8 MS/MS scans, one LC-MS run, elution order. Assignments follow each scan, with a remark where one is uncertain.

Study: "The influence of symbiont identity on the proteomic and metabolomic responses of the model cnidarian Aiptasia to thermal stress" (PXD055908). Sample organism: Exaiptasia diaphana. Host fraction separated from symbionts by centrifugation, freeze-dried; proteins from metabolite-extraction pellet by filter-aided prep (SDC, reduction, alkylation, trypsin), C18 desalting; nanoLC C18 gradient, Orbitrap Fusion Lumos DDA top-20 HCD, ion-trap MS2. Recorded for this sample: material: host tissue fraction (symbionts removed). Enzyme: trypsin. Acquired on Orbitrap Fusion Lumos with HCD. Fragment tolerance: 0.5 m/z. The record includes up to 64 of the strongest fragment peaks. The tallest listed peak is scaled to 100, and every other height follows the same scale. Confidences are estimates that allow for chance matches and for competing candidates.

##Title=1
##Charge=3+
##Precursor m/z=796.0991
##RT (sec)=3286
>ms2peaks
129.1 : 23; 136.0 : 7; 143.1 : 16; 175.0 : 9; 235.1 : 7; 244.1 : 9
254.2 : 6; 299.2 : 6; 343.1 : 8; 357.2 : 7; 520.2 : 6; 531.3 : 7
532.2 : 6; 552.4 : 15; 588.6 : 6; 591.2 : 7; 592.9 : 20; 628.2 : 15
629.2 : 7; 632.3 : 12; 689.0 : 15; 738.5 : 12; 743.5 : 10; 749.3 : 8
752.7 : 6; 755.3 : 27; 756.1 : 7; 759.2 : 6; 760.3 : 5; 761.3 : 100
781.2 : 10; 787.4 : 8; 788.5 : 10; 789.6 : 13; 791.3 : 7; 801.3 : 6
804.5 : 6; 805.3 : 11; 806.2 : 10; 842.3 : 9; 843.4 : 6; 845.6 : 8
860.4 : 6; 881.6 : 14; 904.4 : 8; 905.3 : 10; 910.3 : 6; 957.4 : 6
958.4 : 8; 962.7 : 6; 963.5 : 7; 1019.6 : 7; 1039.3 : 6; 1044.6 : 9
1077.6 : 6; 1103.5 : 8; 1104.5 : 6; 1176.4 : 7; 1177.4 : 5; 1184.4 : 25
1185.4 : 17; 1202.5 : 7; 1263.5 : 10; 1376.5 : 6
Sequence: [Carbamidomethyl]-LKPHLLTQDVPEDWDAKPVK 0.20; LKPH[Carbamidomethyl]LLTQDVPEDWDAKPVK 0.05; LK[Carbamidomethyl]PHLLTQDVPEDWDAKPVK 0.05
The fragments leave the site open.
Fragment ions, taking the likeliest candidate:
| m/z | ion |
|---|---|
| 129.1 | y1-H2O |
| 143.1 | a1 |
| 299.2 | b2 |
| 343.1 | y3 |
| 552.4 | b9++ |
| 592.9 | y10++ or b10-H2O++ |
| 755.3 | y13-H2O++ or y13-NH3++ |
| 860.4 | b7 |
| 1044.6 | y18++ |
| 1103.5 | b9 |
| 1104.5 | b9 iso1 |
| 1184.4 | y10 |
| 1185.4 | y10 iso1 |

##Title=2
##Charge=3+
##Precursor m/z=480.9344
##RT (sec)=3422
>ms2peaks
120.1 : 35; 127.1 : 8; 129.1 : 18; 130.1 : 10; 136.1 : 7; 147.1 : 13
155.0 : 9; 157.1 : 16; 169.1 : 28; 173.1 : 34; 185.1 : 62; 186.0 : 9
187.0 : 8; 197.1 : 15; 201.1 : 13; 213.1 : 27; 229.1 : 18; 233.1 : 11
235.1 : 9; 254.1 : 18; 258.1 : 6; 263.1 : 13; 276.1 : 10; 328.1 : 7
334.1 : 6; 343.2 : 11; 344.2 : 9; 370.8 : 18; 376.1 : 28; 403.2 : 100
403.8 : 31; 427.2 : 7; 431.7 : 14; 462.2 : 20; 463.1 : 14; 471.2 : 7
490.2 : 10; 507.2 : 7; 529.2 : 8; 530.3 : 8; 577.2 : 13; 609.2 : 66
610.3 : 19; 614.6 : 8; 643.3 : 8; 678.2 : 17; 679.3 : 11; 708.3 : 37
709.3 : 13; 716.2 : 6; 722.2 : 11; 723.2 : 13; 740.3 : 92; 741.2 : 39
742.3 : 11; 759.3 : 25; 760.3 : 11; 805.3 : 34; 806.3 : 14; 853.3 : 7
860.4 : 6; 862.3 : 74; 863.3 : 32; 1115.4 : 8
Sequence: IVLDFIPNH[Carbamidomethyl]TSK 0.70
Fragment ions:
| m/z | ion |
|---|---|
| 120.1 | immonium F |
| 129.1 | y1-H2O |
| 147.1 | y1 |
| 185.1 | a2 |
| 213.1 | b2 |
| 370.8 | y6++ |
| 427.2 | y7++ |
| 529.2 | y4 |
| 643.3 | y5 |
| 740.3 | y6 |
| 741.2 | y6 iso1 |
| 853.3 | y7 |
| 1115.4 | y9 |

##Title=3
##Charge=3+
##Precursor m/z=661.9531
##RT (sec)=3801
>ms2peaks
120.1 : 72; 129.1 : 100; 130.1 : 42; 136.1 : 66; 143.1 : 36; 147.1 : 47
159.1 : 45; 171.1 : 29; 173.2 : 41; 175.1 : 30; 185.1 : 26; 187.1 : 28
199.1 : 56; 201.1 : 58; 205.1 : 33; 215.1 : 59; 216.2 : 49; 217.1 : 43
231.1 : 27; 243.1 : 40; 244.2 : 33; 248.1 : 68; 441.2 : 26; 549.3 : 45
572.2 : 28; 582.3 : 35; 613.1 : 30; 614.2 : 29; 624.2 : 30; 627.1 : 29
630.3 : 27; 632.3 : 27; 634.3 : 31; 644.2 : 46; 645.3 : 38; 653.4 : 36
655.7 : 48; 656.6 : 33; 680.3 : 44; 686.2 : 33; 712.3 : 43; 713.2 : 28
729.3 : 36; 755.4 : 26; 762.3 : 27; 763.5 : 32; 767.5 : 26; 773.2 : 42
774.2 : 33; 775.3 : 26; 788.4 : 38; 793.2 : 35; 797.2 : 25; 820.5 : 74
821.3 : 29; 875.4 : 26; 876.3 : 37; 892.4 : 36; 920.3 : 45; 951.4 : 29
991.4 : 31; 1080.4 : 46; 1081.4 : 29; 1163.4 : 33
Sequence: AGSESEIM[Oxidation]D[Carbamidomethyl]AFSHWDTK 0.90
Chemical formula: C84H122N22O32S
Fragment ions:
| m/z | ion |
|---|---|
| 120.1 | immonium F |
| 129.1 | b2 or y1-H2O |
| 147.1 | y1 |
| 159.1 | immonium W |
| 231.1 | y2-NH3 |
| 248.1 | y2 |
| 549.3 | y4 |
| 582.3 | y9++ |
| 655.7 | y10++ |
| 686.2 | y5 |
| 712.3 | y11++ |
| 755.4 | y6-H2O |
| 820.5 | y13++ |
| 920.3 | y7 |
| 991.4 | y8 |

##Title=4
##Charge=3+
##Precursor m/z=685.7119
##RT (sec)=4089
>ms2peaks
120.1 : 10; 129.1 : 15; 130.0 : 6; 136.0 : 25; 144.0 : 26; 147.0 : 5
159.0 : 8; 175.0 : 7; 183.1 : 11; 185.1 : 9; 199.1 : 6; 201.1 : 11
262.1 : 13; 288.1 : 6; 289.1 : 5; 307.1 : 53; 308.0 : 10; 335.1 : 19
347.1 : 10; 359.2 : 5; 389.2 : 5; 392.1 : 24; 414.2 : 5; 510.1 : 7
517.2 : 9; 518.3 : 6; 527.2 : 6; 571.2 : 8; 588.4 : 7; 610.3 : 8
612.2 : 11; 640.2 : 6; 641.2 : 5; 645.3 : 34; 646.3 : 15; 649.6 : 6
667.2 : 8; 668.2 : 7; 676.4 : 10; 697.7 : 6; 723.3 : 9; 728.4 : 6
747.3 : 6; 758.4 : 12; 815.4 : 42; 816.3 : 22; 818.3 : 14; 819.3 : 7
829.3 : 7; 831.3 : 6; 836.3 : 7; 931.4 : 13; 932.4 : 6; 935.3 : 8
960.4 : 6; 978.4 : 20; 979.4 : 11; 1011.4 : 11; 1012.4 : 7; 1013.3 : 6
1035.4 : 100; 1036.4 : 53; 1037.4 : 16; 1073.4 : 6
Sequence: KLD[Carbamidomethyl]PVIC[Carbamidomethyl]QIIAEEDKVK 0.35
Fragment ions:
| m/z | ion |
|---|---|
| 129.1 | y1-H2O |
| 147.0 | y1 |
| 414.2 | b3 |
| 610.3 | b5 |
| 667.2 | y11++ |
| 723.3 | b6 or y12++ |
| 747.3 | y6 |
| 818.3 | y7 |
| 819.3 | y7 iso1 |
| 931.4 | y8 |
| 932.4 | y8 iso1 |
| 1011.4 | b8 |
| 1012.4 | b8 iso1 |

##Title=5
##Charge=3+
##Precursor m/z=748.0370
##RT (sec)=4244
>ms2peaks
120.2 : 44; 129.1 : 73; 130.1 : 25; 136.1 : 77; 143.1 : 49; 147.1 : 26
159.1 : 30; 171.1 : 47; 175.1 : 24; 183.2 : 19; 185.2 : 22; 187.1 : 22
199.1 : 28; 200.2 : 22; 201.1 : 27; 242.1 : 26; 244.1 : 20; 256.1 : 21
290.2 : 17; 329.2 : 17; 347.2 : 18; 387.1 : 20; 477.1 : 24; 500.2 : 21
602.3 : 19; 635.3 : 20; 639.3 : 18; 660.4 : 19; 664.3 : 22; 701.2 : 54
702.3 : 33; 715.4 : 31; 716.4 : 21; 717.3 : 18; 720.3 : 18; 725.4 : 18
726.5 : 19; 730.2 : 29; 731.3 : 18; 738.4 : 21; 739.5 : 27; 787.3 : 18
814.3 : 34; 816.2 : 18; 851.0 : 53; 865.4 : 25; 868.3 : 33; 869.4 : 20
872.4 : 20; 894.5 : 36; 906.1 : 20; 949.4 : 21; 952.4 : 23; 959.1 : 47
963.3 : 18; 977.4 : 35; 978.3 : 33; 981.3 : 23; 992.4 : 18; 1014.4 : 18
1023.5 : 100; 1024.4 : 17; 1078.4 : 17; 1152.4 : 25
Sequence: [Carbamidomethyl]-GKEDDIVYLGNLNDYESLK 0.20; GKE[Carbamidomethyl]DDIVYLGNLNDYESLK 0.20; GKED[Carbamidomethyl]DIVYLGNLNDYESLK 0.20; GKEDD[Carbamidomethyl]IVYLGNLNDYESLK 0.10
The fragments leave the site open.
Fragment ions, taking the likeliest candidate:
| m/z | ion |
|---|---|
| 129.1 | y1-H2O |
| 136.1 | immonium Y |
| 147.1 | y1 |
| 242.1 | y2-H2O |
| 244.1 | b4++ |
| 329.2 | y3-H2O |
| 347.2 | y3 |
| 602.3 | b5 |
| 639.3 | y5 |
| 814.3 | b7 |
| 868.3 | y7 |
| 869.4 | y7 iso1 |
| 949.4 | a8 |
| 977.4 | b8 |
| 981.3 | y8 |
| 1152.4 | y10 |

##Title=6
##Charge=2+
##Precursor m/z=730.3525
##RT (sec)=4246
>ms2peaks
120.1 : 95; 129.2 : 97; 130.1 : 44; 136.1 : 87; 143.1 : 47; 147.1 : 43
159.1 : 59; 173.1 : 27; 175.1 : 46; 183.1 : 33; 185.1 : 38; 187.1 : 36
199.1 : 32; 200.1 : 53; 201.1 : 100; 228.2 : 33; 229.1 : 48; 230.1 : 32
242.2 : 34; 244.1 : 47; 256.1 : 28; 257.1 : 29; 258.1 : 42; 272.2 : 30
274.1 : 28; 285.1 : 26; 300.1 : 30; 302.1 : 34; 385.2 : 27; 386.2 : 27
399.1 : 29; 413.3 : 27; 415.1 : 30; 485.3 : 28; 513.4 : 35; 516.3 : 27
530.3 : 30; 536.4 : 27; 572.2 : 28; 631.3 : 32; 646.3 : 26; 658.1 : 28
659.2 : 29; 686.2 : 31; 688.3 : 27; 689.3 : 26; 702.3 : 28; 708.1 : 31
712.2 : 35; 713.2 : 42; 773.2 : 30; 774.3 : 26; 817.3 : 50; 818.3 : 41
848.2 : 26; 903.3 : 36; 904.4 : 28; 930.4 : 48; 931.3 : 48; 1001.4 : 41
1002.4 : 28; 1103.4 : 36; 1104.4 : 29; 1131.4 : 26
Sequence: DLDDALE[Carbamidomethyl]DLQQK 0.40; DLDDALED[Carbamidomethyl]LQQK 0.35
The fragments leave the site open.
Fragment ions, taking the likeliest candidate:
| m/z | ion |
|---|---|
| 147.1 | y1 |
| 201.1 | a2 |
| 229.1 | b2 |
| 257.1 | y2-H2O |
| 385.2 | y3-H2O |
| 386.2 | y3-NH3 |
| 516.3 | y4 |
| 631.3 | y5 |
| 817.3 | y6 |
| 930.4 | y7 |
| 1001.4 | y8 |
| 1002.4 | y8 iso1 |

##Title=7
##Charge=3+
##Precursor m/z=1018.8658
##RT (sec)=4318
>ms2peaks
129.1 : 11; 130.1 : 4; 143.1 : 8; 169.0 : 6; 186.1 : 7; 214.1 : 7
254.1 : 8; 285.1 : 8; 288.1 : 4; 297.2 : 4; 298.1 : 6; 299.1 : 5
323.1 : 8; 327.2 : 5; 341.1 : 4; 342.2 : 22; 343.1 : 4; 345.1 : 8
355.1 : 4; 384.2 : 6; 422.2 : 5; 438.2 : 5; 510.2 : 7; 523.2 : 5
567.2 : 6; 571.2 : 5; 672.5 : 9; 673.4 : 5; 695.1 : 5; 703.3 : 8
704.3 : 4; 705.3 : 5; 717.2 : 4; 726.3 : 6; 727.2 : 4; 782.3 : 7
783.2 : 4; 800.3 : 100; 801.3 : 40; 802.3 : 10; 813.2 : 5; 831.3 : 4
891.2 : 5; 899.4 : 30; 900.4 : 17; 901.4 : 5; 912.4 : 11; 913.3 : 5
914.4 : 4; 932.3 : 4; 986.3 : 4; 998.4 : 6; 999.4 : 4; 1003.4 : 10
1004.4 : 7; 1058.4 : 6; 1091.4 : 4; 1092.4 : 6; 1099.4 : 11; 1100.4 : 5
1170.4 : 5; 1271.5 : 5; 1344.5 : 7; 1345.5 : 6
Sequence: [Carbamidomethyl]-VGQPASFSVQTNAPVGSVTATVVPPSGVESK 0.35
Fragment ions:
| m/z | ion |
|---|---|
| 129.1 | a1 or y1-H2O |
| 186.1 | a2 |
| 214.1 | b2 |
| 342.2 | b3 |
| 345.1 | y3-H2O |
| 510.2 | b5 |
| 703.3 | y7 |
| 704.3 | y7 iso1 |
| 726.3 | b7-H2O |
| 782.3 | y8-H2O |
| 783.2 | y8-H2O iso1 |
| 800.3 | y8 |
| 801.3 | y8 iso1 |
| 813.2 | b8-H2O |
| 831.3 | b8 |
| 899.4 | y9 |
| 900.4 | y9 iso1 |
| 912.4 | b9-H2O |
| 998.4 | y10 |
| 999.4 | y10 iso1 |
| 1058.4 | b10 |
| 1099.4 | y11 |
| 1100.4 | y11 iso1 |
| 1170.4 | y12 |
| 1271.5 | y13 |
| 1344.5 | b13 |
| 1345.5 | b13 iso1 |

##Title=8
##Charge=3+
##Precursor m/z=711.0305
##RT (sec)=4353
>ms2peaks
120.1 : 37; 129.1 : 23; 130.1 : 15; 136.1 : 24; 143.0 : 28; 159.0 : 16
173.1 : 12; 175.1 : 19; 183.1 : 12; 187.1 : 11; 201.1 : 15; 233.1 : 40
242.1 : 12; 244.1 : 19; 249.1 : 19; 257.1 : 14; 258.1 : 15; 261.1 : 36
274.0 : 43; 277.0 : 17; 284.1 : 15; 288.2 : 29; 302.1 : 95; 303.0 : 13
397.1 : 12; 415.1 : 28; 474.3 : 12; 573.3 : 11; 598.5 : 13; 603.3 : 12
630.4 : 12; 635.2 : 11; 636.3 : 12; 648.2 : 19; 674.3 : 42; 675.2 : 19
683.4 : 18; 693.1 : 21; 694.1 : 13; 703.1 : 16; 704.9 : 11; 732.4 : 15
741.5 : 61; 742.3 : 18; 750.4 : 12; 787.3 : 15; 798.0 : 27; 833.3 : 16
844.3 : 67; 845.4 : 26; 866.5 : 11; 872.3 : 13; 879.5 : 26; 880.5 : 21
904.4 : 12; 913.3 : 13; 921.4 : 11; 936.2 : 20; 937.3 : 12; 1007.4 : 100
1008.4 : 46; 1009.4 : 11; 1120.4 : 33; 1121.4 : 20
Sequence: LFIYLPIEH[Carbamidomethyl]SENIDDQK 0.40; LFIYLPIE[Carbamidomethyl]HSENIDDQK 0.15; LFIYLPIEHSE[Carbamidomethyl]NIDDQK 0.10
The fragments leave the site open.
Fragment ions, taking the likeliest candidate:
| m/z | ion |
|---|---|
| 120.1 | immonium F |
| 129.1 | y1-H2O |
| 136.1 | immonium Y |
| 233.1 | a2 |
| 257.1 | y2-H2O |
| 258.1 | y2-NH3 |
| 261.1 | b2 |
| 636.3 | y10++ or b10++ |
| 693.1 | y11++ |
| 732.4 | y6 |
| 741.5 | y12++ |
| 798.0 | y13++ |
| 844.3 | y7-NH3 |
| 845.4 | y7-NH3 iso1 |
| 879.5 | y14++ |
| 936.2 | y15++ |